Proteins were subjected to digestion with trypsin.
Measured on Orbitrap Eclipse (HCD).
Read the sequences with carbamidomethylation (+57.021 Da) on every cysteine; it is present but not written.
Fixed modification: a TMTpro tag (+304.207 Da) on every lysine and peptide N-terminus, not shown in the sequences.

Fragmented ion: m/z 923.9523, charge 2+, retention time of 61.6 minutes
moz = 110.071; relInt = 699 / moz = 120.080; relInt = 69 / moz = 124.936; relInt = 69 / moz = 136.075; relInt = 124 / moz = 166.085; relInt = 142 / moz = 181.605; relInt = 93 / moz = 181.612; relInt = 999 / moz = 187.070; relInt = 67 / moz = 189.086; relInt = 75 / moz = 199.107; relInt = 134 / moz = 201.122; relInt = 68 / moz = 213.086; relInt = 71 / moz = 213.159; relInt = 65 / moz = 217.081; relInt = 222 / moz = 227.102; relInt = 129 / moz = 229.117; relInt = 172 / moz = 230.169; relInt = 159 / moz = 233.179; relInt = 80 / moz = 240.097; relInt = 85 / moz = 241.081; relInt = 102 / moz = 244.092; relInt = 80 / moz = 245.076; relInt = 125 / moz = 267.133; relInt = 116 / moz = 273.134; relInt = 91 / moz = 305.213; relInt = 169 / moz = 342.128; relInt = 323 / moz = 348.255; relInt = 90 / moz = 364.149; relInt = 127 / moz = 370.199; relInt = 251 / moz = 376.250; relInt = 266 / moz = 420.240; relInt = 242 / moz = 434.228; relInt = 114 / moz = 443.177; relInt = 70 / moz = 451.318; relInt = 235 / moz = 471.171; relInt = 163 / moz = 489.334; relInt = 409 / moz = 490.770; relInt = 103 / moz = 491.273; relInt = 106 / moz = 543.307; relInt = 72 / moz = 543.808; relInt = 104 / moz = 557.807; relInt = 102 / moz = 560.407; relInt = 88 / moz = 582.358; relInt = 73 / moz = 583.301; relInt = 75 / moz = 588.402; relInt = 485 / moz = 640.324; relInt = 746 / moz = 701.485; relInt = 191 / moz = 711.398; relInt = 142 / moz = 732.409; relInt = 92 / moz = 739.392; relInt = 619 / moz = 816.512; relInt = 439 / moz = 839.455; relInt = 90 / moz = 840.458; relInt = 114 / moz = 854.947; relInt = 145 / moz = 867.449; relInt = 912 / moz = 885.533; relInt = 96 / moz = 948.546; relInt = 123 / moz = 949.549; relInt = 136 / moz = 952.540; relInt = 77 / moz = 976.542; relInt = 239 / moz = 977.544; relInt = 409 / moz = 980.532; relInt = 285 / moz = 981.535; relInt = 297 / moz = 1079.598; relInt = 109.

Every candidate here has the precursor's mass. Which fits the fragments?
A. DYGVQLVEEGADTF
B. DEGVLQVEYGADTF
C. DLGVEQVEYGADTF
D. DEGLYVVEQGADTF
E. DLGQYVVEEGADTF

A - DYGVQLVEEGADTF. Ion types: b and y; matched: 9 for A, 3 for B, 3 for C, 4 for D and 5 for E.

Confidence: firm
What each peak is: immonium F at 120.08; immonium Y at 136.08; y1 at 166.09; internal GAD at 244.09; y2 at 267.13; cleaved tag at 305.21; y3-H2O at 364.15; b1 at 420.24; b2 at 583.30; b3 at 640.32; a4 at 711.40; b4 at 739.39; a5 at 839.46; b5 at 867.45; a6 at 952.54; b6 at 980.53; b6 M+1 at 981.54; b7 at 1079.60